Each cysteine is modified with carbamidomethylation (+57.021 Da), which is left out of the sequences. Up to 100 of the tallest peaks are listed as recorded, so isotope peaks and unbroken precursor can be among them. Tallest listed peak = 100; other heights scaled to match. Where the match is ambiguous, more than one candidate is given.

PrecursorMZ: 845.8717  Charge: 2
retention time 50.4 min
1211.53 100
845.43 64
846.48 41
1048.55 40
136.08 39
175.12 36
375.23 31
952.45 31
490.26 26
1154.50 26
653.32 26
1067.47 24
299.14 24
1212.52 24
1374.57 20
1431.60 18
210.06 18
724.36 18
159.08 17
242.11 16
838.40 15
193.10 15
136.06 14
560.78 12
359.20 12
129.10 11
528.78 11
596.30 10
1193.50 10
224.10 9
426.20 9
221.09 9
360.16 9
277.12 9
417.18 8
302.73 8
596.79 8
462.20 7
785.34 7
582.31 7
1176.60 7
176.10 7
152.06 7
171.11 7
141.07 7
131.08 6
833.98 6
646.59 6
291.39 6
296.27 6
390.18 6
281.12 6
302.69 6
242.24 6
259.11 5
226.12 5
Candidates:
  GTTGYGSDNNAYDTVR [99%]
Mods: none | Elemental formula: C69H103N21O29 | Intensity explained: 58% | Bond coverage: 13 of 15 | Residues the ladder does not order: G1-T2, T14-V15
Explained peaks: [(131.08, "a2"), (136.08, "Imm-Y"), (141.07, "b2-H2O"), (159.08, "b2"), (175.12, "y1"), (193.10, "GY-CO internal"), (221.09, "GY internal"), (242.11, "b3-H2O"), (299.14, "b4-H2O"), (375.23, "y3"), (462.20, "b5-H2O"), (490.26, "y4"), (653.32, "y5"), (724.36, "y6"), (838.40, "y7"), (952.45, "y8"), (1067.47, "y9"), (1154.50, "y10"), (1193.50, "y11-H2O"), (1211.53, "y11"), (1212.52, "y11 iso1"), (1374.57, "y12"), (1431.60, "y13")]

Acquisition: Organisms in this study: Caenorhabditis elegans and Homo sapiens. The protein sample was treated with trypsin for digestion. The measurements used Q Exactive HF as the mass spectrometer and HCD for fragmentation.